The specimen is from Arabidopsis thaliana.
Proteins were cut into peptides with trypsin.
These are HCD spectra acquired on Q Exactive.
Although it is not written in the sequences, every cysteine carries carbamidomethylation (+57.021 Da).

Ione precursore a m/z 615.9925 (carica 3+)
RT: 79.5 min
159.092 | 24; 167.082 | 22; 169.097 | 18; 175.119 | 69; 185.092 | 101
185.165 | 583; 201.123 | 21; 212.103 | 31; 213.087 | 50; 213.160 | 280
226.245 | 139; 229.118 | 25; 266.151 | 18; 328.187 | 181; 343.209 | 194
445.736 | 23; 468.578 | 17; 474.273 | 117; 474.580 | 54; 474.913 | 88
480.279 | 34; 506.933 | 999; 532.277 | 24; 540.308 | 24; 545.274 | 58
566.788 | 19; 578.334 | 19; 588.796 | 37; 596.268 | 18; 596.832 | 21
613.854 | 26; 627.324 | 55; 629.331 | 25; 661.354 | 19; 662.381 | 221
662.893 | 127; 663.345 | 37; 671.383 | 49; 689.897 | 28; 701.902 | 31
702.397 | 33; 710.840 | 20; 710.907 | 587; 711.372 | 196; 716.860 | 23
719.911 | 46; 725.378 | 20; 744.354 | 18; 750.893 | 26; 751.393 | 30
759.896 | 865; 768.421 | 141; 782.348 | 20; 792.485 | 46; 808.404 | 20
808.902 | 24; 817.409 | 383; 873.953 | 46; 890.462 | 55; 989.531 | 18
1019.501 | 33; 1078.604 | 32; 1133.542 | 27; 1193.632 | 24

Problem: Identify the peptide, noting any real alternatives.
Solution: VLDPPATYVPIRT[+79.9663]PAR
ID confidence: 99%

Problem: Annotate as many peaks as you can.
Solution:
175.119	y1
343.209	y3
890.462	y7
445.736	y7^2+
989.531	y8
627.324	y10^2+
711.372	y12^2+
759.896	y13^2+
506.933	y13^3+
817.409	y14^2+
545.274	y14^3+
873.953	y15^2+
213.160	b2
328.187	b3
792.485	y7-H3PO4
578.334	y10-H3PO4^2+
613.854	y11-H3PO4^2+
662.381	y12-H3PO4^2+
710.907	y13-H3PO4^2+
750.893	y13-H2O^2+
768.421	y14-H3PO4^2+
808.404	y14-H2O^2+
808.902	y14-NH3^2+
185.165	a2
169.097	int(PA)
185.092	int(DP-CO)
201.123	int(LD-CO)
213.087	int(DP)
229.118	int(LD)
266.151	int(PPA)
532.277	int(PATYV)
629.331	int(PPATYV)
751.393	y13-H2O^2+ iso1